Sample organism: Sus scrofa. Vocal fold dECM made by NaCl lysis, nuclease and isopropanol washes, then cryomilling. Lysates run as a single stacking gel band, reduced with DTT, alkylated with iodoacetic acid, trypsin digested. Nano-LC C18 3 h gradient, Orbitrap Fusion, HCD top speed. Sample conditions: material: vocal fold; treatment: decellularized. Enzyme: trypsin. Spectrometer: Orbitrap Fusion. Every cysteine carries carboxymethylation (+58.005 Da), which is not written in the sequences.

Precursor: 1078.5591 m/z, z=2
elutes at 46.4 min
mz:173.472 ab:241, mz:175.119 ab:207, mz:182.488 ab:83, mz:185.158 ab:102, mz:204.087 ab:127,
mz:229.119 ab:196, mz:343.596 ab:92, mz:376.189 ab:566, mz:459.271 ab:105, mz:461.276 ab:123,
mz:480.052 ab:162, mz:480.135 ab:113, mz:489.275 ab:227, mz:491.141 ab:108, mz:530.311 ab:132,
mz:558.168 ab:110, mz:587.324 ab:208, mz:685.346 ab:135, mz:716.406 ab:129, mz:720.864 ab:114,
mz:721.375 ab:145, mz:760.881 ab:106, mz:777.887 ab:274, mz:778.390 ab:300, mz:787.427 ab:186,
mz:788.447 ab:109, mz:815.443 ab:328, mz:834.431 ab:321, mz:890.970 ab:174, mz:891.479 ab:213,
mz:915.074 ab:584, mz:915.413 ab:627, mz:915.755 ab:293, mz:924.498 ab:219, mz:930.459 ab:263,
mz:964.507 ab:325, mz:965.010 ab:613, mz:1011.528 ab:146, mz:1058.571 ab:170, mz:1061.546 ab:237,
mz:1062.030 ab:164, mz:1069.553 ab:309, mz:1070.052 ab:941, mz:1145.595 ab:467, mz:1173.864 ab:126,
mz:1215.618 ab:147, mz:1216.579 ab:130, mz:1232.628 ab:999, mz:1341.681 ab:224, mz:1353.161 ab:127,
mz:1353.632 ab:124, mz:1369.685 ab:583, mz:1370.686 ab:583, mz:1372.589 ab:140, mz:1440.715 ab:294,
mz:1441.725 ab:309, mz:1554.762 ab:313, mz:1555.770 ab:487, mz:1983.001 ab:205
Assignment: VEFLLNAHSSKDEVQNAVR (high, 99%)
Modifications: none; Chemical formula: C93H150N28O31; Monoisotopic mass: 2155.1022 Da; Cleavages seen: 14 of 18; Observed mass: 2155.104 Da; Residues the ladder does not order: V1-E2, E13-V14, N16-V18
Ions assigned:
175.119	y1
229.119	b2
376.189	b3
459.271	y4
461.276	a4
489.275	b4
587.324	y5
685.346	y12++
716.406	b6
720.864	y13++
777.887	y14++
778.390	y14++ M+1
787.427	b7
815.443	y7
834.431	y15++
890.970	y16++
891.479	y16++ M+1
924.498	b8
930.459	y8
964.507	y17++
965.010	y17++ M+1
1011.528	b9
1058.571	y9
1069.553	parent-H2O++
1070.052	parent-NH3++
1145.595	y10
1232.628	y11
1341.681	b12
1369.685	y12
1370.686	y12 M+1
1440.715	y13
1441.725	y13 M+1
1554.762	y14
1555.770	y14 M+1